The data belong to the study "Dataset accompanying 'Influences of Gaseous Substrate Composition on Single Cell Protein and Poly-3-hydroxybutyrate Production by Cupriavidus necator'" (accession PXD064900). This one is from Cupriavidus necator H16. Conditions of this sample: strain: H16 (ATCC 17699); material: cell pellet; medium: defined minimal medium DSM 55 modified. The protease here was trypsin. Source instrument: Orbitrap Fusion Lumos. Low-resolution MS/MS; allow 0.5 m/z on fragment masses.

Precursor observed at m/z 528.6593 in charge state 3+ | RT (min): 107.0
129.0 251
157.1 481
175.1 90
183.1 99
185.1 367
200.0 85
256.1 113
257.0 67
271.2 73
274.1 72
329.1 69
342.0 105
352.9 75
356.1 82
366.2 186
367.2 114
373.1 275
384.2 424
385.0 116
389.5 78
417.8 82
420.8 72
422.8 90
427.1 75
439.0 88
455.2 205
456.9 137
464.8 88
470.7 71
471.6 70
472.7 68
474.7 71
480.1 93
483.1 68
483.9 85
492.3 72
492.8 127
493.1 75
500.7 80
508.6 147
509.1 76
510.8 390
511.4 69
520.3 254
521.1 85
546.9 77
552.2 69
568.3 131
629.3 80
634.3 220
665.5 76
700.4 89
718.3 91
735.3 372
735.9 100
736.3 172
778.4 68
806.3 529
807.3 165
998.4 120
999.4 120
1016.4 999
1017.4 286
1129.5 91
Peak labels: y1+ at 175.1, y2+ at 274.1, y3+ at 373.1, y4+ at 520.3, y5+ at 634.3, y6+ at 735.3, y7+ at 806.3, y9+ at 1016.4, y9++ at 508.6, y10+ at 1129.5, y11++ at 629.3, y13++ at 700.4, y14++ at 735.9, b2+ at 185.1, b3+ at 256.1, b5+ at 455.2, b6+ at 568.3, b8+ at 778.4, b8++ at 389.5, y3-NH3+ at 356.1, y6-NH3+ at 718.3, a2+ or y1-H2O+ at 157.1, y4+ isotope at 521.1, y7+ isotope at 807.3, y9+ isotope at 1017.4
Suggested sequence: LAAAKLPIATNFVVR
Confidence: very strong
Mods: none
Elemental formula: C74H126N20O18
Bond coverage: 13 of 14
From protein: Large ribosomal subunit protein uL16 (rplP, Q0K626)
Position in protein: 120-134
Order not shown by the fragments: P7-I8